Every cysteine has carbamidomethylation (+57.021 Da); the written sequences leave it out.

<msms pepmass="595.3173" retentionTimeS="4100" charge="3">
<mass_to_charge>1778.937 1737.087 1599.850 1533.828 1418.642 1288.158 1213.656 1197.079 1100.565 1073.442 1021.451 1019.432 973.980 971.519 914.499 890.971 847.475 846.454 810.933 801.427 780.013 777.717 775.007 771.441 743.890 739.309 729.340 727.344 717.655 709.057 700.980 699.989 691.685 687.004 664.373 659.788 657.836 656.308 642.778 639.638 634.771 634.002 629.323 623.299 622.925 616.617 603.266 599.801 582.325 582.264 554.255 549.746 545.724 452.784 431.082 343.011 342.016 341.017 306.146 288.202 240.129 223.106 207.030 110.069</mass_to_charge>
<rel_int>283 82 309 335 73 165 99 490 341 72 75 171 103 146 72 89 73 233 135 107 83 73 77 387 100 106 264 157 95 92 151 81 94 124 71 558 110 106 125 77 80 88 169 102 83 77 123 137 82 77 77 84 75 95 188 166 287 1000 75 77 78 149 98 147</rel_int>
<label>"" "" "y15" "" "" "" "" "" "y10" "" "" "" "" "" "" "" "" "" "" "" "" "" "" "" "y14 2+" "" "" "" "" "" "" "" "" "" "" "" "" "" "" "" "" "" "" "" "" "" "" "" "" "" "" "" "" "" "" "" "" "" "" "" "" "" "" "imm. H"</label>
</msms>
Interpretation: AILDIASSEGLISMVHK [0.60]
Precursor neutral mass: 1782.930 Da

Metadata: Sample organism: Cuniculiplasma divulgatum. Recorded for this sample: strain: S5 (JCM 30642T); material: cells; medium: modified DSMZ medium 88. Protein cleavage by trypsin.